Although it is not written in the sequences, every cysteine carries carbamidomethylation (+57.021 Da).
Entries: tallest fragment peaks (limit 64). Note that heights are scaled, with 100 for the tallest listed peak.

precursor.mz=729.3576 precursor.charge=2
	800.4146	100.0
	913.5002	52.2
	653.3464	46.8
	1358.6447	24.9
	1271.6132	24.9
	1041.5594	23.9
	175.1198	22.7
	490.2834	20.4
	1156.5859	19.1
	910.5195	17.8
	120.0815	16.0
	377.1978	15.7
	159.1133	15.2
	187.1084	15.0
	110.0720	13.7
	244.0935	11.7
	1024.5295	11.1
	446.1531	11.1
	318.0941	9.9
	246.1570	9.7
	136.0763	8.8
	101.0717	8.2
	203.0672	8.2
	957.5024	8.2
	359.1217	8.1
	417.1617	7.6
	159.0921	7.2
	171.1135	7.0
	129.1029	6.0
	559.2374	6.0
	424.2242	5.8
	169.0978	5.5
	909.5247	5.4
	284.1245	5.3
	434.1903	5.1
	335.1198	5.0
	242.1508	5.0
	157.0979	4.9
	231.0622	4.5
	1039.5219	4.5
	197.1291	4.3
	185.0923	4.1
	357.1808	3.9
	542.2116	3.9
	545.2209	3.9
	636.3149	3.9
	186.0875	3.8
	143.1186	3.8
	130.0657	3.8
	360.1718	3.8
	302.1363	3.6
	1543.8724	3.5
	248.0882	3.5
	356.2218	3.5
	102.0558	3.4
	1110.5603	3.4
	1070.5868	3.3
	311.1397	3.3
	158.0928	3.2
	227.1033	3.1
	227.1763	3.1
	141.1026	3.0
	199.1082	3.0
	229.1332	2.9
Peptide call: VSDDQLFYLMAR (almost certain)
PTMs: none
Molecular formula: C65H100N16O20S
Calculated monoisotopic mass: 1456.7021 Da
Intensity explained: 79%
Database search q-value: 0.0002
From protein: FeS cluster assembly protein SufB (sufB, A0ABY3Z8R3)
Residues the ladder does not order: none
Fragment ions: 101.0717 [immonium Q], 120.0815 [immonium F], 136.0763 [immonium Y], 158.0928 [y(1)-NH3], 159.1133 [a(2)], 169.0978 [b(2)-H2O], 175.1198 [y(1)], 187.1084 [b(2)], 203.0672 [internal SD], 229.1332 [y(2)-NH3], 231.0622 [internal DD], 242.1508 [internal QL], 244.0935 [internal DQ], 246.1570 [y(2)], 284.1245 [b(3)-H2O], 302.1363 [b(3)], 311.1397 [internal FY], 318.0941 [internal SDD], 357.1808 [internal DQL], 359.1217 [internal DDQ], 360.1718 [y(3)-NH3], 377.1978 [y(3)], 417.1617 [b(4)], 424.2242 [internal LFY], 446.1531 [internal SDDQ], 490.2834 [y(4)], 545.2209 [b(5)], 636.3149 [y(10) 2+], 653.3464 [y(5)], 800.4146 [y(6)], 913.5002 [y(7)], 1024.5295 [y(8)-NH3], 1041.5594 [y(8)], 1156.5859 [y(9)], 1271.6132 [y(10)], 1358.6447 [y(11)]

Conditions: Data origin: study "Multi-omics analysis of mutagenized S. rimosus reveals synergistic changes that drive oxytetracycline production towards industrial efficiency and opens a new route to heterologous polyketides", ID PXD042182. Derived from Streptomyces rimosus subsp. rimosus. Recorded for this sample: material: cells. The protease here was trypsin. Measurements were performed with Q Exactive HF as the instrument. Note that fragments of known charge are reported as if singly charged.